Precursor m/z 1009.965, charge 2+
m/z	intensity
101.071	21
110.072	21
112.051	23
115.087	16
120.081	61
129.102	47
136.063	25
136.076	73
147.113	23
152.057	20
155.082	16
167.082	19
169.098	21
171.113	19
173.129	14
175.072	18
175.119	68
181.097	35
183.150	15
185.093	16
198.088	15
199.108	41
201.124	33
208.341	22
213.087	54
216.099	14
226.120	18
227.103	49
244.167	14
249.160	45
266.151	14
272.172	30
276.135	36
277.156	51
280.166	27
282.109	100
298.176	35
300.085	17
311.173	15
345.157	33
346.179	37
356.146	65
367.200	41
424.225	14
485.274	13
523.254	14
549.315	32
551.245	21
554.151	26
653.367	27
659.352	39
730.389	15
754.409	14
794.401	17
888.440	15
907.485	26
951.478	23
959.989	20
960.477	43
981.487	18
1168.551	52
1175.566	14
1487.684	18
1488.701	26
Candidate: PTVM[Oxidation]SPTDSAQSHDFVQR
Est. probability: 85%
Modified residues: oxidation on M4; Organism: Neurospora crassa; Peptide ends: one end was not made by the enzyme; Stretches of unproven order: P1-T2, M4-S5, P6-Q11, S12-D14, F15-Q17
Assignments: [(175.12, "y1 +R"), (549.32, "y4 +FVQ"), (888.44, "y7 +SHD"), (1487.68, "y13"), (199.11, "b2 +PT"), (298.18, "b3 +V"), (181.10, "b2-H2O"), (280.17, "b3-H2O"), (171.11, "a2"), (101.07, "imm. Q"), (110.07, "imm. H"), (120.08, "imm. F")]

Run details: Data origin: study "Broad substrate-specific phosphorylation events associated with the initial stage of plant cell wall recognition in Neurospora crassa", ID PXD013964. The biological source of the sample is Neurospora crassa. Experimental condition: strain: FGSC 2489; genotype: wild type; medium: Vogel's salts, pre-grown on 2% sucrose; treatment: D-galacturonic acid + L-rhamnose; dose: 1 mM each; time: 2 minute; extract: IMAC phosphopeptide enrichment. The peptides result from digestion with trypsin. Tandem mass spectra were obtained on Q Exactive.